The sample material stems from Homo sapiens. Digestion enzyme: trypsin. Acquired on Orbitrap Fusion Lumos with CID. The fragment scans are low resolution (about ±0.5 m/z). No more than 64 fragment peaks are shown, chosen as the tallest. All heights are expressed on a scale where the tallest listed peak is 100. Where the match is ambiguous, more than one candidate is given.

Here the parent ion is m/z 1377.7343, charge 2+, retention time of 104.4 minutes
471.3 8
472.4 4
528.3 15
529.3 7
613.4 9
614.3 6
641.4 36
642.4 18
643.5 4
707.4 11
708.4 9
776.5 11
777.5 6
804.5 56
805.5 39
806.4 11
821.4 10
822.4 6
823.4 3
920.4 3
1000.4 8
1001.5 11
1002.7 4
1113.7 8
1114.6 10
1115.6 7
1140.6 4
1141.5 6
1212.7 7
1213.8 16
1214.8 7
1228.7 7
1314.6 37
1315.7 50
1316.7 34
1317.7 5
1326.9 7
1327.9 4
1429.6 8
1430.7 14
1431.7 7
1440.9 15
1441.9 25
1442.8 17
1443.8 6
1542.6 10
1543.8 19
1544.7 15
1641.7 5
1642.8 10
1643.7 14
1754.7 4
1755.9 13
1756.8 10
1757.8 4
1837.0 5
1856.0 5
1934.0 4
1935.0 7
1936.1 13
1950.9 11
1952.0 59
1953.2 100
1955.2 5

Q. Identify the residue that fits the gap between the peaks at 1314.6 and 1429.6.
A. The spacing of 115.0 matches aspartate (D), whose residue mass is 115.0.

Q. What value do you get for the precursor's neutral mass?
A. Computed: 2753.454 Da. Method: (m/z − 1.00728) × 2.

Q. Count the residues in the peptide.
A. 23 amino acid residues.

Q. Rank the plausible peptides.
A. (tmt)-QIGLYPVLVIDSSGYVNPNYTGR
Posterior probability: 99%
Runners-up: -

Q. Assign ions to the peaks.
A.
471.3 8 b2
472.4 4 b2 13C
528.3 15 b3
529.3 7 b3 13C
613.4 9 a4
614.3 6 ?
641.4 36 b4
642.4 18 b4 13C
643.5 4 ?
707.4 11 y6
708.4 9 ?
776.5 11 a5
777.5 6 ?
804.5 56 b5
805.5 39 ?
806.4 11 ?
821.4 10 y7
822.4 6 y7 13C
823.4 3 ?
920.4 3 y8
1000.4 8 ?
1001.5 11 ?
1002.7 4 ?
1113.7 8 b8
1114.6 10 ?
1115.6 7 ?
1140.6 4 y10
1141.5 6 ?
1212.7 7 b9
1213.8 16 ?
1214.8 7 ?
1228.7 7 ?
1314.6 37 y12
1315.7 50 ?
1316.7 34 ?
1317.7 5 ?
1326.9 7 ?
1327.9 4 ?
1429.6 8 y13
1430.7 14 ?
1431.7 7 ?
1440.9 15 b11
1441.9 25 ?
1442.8 17 ?
1443.8 6 ?
1542.6 10 y14
1543.8 19 ?
1544.7 15 ?
1641.7 5 y15
1642.8 10 ?
1643.7 14 ?
1754.7 4 y16
1755.9 13 ?
1756.8 10 ?
1757.8 4 ?
1837.0 5 y17-NH3
1856.0 5 ?
1934.0 4 ?
1935.0 7 ?
1936.1 13 ?
1950.9 11 y18
1952.0 59 ?
1953.2 100 ?
1955.2 5 ?